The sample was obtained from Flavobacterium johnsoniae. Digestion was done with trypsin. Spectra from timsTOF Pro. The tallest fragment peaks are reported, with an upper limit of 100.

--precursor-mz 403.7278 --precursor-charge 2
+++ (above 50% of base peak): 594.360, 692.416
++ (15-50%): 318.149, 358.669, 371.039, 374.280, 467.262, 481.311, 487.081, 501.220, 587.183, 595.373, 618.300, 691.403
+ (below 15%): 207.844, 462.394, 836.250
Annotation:
374.28 → y3
594.36 → y5
691.40 → y6
Potential peptides:
1) DPGYVKK: 90%
PTMs: none
Chemical formula: C37H59N9O11
Calculated mass: 805.4334 Da
Precursor mass error: +9.5 ppm
Backbone bonds with an ion: 3 of 6
Observed mass: 805.441 Da
Residues whose order the peaks leave open: G3-Y4, V5-K7